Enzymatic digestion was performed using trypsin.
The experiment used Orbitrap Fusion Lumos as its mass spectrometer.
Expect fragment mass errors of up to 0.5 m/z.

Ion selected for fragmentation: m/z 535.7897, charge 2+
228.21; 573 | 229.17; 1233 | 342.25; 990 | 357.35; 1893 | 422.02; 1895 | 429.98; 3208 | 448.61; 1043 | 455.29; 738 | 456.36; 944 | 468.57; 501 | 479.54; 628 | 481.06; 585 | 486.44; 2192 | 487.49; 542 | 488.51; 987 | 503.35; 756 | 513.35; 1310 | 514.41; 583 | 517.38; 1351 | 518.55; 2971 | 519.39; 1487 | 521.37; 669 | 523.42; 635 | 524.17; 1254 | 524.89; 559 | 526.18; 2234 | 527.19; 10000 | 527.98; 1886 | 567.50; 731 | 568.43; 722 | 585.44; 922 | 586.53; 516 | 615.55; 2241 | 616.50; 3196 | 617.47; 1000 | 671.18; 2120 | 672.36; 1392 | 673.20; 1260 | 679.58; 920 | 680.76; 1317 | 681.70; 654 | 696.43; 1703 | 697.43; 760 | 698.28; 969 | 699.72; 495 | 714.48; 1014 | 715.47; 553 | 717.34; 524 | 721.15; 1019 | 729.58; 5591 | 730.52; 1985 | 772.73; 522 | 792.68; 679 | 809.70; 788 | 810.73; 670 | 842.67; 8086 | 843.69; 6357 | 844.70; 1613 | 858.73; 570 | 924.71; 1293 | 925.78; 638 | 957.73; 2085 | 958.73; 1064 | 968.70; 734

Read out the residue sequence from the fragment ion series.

In neutral form, the 2+ precursor at m/z 535.7897 has a mass of 1069.565 Da.

We read the y series from the C-terminus, starting from water plus a proton (19.018):
y(n) 357.35: +338.33 = a gap, left open
y(n) 486.44: +129.09 = E
y(n) 615.55: +129.11 = E
y(n) 729.58: +114.03 = N
y(n) 842.67: +113.09 = L/I
y(n) 957.73: +115.06 = D
Last y ion to whole peptide (MH+): 112.84 = L/I

b series, read from the N-terminus, beginning at a proton (1.007):
b2 229.17: +228.16 = possibly D + L/I, or E + V, or M + P, or N + N (order not shown)
b3 342.25: +113.08 = L/I
b4 456.36: +114.11 = N
b5 585.44: +129.08 = E
b6 714.48: +129.04 = E
b8 924.71: +210.23 = possibly L/I + P (order not shown)
Gap from the last b ion to MH+ - H2O: 127.85 = K/Q

What the steps support is LDLNEE{210.23}(K/Q); they leave the rest open. Mass does not tell L from I, so L stands for either.

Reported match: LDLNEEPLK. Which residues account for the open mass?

PL weighs 210.137, for the gap of 210.23.
The whole peptide comes to 1069.566 Da, against 1069.565 measured.

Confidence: 99%
Fragment ions:
229.17	b2
342.25	b3
357.35	y3
422.02	y7²⁺
456.36	b4
468.57	y4-H2O
479.54	y8²⁺
486.44	y4
487.49	y4 isotope
527.19	precursor-H2O²⁺
567.50	b5-H2O
585.44	b5
615.55	y5
696.43	b6-H2O
714.48	b6
715.47	b6 isotope
729.58	y6
730.52	y6 isotope
842.67	y7
924.71	b8
925.78	b8 isotope
957.73	y8
958.73	y8 isotope